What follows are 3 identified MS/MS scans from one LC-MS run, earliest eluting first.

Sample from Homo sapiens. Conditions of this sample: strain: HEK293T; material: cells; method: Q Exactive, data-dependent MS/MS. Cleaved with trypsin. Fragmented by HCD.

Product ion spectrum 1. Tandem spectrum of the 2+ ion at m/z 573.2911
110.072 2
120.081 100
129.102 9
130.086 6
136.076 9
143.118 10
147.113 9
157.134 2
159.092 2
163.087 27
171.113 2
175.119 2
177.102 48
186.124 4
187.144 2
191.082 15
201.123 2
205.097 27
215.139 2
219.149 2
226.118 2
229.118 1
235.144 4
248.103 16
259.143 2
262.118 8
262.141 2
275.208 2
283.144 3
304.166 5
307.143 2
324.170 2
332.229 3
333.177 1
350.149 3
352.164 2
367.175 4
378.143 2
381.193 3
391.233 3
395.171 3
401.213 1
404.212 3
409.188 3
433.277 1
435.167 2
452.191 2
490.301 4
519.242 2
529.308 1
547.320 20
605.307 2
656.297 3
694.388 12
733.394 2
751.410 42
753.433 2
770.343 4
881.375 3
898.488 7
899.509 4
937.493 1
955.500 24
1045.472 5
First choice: [+43.0058]-FGFGFGGTGKK
Assignment confidence: 0.99
Lower-ranked matches: none
Explained intensity: 78%
What each peak is: 120.081 -> immonium F; 129.102 -> y_1-H2O; 130.086 -> y_1-NH3; 147.113 -> y_1; 163.087 -> a_1; 177.102 -> int GF-CO; 186.124 -> int GK; 191.082 -> b_1; 205.097 -> int GF; 248.103 -> b_2; 262.118 -> int GFG; 275.208 -> y_2; 332.229 -> y_3; 352.164 -> int FGF; 367.175 -> a_3; 395.171 -> b_3; 409.188 -> int GFGF; 433.277 -> y_4; 452.191 -> b_4; 490.301 -> y_5; 529.308 -> y_6-H2O; 547.320 -> y_6; 694.388 -> y_7; 733.394 -> y_8-H2O; 751.410 -> y_8; 937.493 -> y_10-H2O; 955.500 -> y_10

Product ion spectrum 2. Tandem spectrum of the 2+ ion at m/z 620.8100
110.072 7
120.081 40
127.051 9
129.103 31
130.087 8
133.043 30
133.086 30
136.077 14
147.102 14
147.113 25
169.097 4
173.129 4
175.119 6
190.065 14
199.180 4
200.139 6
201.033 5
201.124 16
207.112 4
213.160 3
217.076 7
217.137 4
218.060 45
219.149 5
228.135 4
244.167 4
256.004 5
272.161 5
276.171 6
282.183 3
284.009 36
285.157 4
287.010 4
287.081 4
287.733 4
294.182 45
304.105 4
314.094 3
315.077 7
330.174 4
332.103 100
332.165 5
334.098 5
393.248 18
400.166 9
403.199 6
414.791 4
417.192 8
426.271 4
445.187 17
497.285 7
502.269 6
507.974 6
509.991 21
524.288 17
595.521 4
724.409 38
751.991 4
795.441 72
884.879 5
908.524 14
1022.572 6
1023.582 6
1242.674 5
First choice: C[+57.0215]GNIASIMVFK selected as M+1
Assignment confidence: 0.90
Lower-ranked matches: none
Explained intensity: 70%
What each peak is: 120.081 -> immonium F; 129.103 -> y_1-H2O; 130.087 -> y_1-NH3; 133.043 -> a_1; 147.113 -> y_1; 173.129 -> int SI-CO; 190.065 -> a_2; 200.139 -> int NI-CO; 201.124 -> int SI; 218.060 -> b_2; 228.135 -> int NI; 272.161 -> int IAS; 276.171 -> y_2-H2O; 285.157 -> int GNI; 294.182 -> y_2; 304.105 -> a_3; 314.094 -> b_3-H2O; 315.077 -> b_3-NH3; 332.103 -> b_3; 332.165 -> int SIM; 393.248 -> y_3; 403.199 -> int ASIM; 417.192 -> a_4; 445.187 -> b_4; 524.288 -> y_4; 724.409 -> y_6; 795.441 -> y_7; 908.524 -> y_8; 1022.572 -> y_9; 1023.582 -> y_9 isotope

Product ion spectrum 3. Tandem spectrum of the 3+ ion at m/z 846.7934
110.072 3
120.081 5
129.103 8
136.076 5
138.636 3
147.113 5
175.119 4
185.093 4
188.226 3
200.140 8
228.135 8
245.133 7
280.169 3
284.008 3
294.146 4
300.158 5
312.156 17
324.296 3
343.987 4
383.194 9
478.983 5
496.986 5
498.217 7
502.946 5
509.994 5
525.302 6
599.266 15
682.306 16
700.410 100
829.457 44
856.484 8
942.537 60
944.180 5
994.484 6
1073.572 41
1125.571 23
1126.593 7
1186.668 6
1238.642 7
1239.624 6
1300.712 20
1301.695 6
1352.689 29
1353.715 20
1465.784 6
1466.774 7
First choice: [-17.0265]-QSLADTTKPSLINIMIEPQATRK
Assignment confidence: 0.99
Lower-ranked matches: none
Explained intensity: 79%
What each peak is: 129.103 -> y_1-H2O; 147.113 -> y_1; 185.093 -> int PS; 200.140 -> int IN-CO; 228.135 -> int IN; 245.133 -> int IM; 294.146 -> b_3-H2O; 312.156 -> b_3; 383.194 -> b_4; 498.217 -> b_5; 525.302 -> int PSLIN; 599.266 -> b_6; 682.306 -> b_7-H2O; 700.410 -> y_6; 829.457 -> y_7; 942.537 -> y_8; 994.484 -> b_10-H2O; 1073.572 -> y_9; 1125.571 -> b_11; 1186.668 -> y_10; 1238.642 -> b_12; 1300.712 -> y_11; 1352.689 -> b_13; 1465.784 -> b_14